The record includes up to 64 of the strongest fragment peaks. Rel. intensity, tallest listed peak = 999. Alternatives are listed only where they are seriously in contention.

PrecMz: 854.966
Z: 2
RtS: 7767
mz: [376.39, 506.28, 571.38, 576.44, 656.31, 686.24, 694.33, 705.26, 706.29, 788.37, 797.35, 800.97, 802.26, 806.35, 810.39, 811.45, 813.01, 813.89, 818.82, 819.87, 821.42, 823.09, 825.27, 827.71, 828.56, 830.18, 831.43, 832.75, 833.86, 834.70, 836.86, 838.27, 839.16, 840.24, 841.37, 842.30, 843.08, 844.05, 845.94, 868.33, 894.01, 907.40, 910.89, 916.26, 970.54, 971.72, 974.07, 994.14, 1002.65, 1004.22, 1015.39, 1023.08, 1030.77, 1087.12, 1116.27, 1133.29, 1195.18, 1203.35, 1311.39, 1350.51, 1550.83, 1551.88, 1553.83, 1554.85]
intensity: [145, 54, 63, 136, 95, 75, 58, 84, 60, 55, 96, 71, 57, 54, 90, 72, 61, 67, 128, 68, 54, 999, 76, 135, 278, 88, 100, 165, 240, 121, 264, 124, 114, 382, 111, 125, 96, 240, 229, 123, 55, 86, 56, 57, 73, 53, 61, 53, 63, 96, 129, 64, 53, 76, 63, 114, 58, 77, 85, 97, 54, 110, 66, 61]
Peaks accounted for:
| m/z | ion |
|---|---|
| 506.28 | b2 |
| 576.44 | y3 |
| 694.33 | b4 |
| 705.26 | y4 |
| 823.09 | b5-H2O |
| 845.94 | precursor-H2O++ |
| 868.33 | y5 |
| 1004.22 | b6 |
| 1015.39 | y6 |
| 1133.29 | b7 |
| 1350.51 | y9 |
First choice: [TMT6plex]-EFSTFYESLK[TMT6plex] (confident, 99%)
Modifications: a TMT 6/10/11-plex tag on the N-terminus and a TMT 6/10/11-plex tag on K10 | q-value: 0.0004 | Source protein: Serine-protein kinase ATM (ATM, Q13315)

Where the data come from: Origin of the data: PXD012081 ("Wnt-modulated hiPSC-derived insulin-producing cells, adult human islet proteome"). The analysed material came from Homo sapiens. Experimental condition: run type: fraction series; material: hiPSC-derived pancreatic endocrine cells and adult pancreatic islets (mixed in TMT pool); extract: basic pH reversed-phase peptide fraction. Digestion was done with trypsin. The instrument in this experiment was Orbitrap Fusion; ions were fragmented by CID. Fragments were measured at unit resolution, so match them within 0.5 m/z.